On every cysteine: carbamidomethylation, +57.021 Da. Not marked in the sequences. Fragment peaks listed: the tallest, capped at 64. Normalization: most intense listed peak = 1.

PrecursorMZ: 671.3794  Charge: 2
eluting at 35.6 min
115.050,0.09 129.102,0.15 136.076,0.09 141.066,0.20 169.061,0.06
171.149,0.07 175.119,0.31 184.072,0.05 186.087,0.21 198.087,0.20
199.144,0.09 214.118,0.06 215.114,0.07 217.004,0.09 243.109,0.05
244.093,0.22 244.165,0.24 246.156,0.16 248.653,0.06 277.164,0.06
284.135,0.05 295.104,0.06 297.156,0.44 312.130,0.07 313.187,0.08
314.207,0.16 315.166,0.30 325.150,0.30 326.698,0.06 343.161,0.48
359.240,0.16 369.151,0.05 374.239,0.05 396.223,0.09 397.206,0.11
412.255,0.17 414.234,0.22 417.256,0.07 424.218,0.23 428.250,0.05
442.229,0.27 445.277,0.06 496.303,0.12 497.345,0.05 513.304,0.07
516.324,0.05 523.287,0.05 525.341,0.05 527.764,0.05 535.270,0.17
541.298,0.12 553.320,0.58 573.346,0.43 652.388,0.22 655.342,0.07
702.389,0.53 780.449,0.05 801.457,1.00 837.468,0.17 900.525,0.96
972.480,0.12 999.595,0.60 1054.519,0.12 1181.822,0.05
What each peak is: y1 = 175.12, y2 = 417.26, y3 = 516.32, y4 = 573.35, y5 = 702.39, y6 = 801.46, y7 = 900.53, y8 = 999.60, b3 = 244.09, b4 = 343.16, b5 = 442.23, b6 = 541.30, b2-H2O = 169.06, b4-H2O = 325.15, b5-H2O = 424.22, b6-H2O = 523.29, a4 = 315.17, a5 = 414.23, a6 = 513.30, GG internal = 115.05, VV-CO internal = 171.15, VV internal = 199.14, GGV internal = 214.12, GGVV internal = 313.19
Matches:
* EGGVVVVEGVK(+114.04)R	very high
Modified residues: a diglycine remnant of ubiquitin on K11 | Theoretical neutral mass: 1340.7412 Da | Mass error: +2.3 ppm | Matched intensity: 57% | Protein match: Elongation factor 3 (A0A0F7SH72) | Protein positions: 792-803 | Taxon: Phaffia rhodozyma | Stretches of unproven order: E1-G3

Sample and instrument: This sample is of Phaffia rhodozyma origin. Sample conditions: strain: CBS 6938; genotype: wild type; material: cells; time: 12 h culture; extract: K-ε-GG ubiquitin remnant peptide enrichment. Peptides were generated by digestion with trypsin. Acquired on Q Exactive HF-X with HCD.